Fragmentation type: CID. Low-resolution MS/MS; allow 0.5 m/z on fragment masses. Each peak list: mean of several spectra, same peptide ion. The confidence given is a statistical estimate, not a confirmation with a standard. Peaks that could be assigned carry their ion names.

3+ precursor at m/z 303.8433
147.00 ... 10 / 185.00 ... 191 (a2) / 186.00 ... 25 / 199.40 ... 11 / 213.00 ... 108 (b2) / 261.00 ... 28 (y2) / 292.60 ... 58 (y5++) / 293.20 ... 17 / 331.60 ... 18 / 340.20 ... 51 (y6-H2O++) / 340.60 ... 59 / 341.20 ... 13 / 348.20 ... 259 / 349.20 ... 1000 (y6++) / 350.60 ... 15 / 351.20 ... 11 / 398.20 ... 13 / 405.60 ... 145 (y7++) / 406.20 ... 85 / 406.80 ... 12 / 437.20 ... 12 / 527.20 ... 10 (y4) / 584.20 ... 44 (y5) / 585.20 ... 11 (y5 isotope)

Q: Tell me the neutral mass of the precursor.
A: From (m/z − 1.00728) × 3 we get 908.508 Da.

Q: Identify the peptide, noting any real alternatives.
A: VILGEHNK
P(correct): 0.99

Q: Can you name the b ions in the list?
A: b2.

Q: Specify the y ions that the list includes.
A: y2, y4, y5, y6 and y7.

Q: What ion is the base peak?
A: The signal at m/z 349.20 corresponds to y6++, namely the last 6 residues (LGEHNK), charge 2+.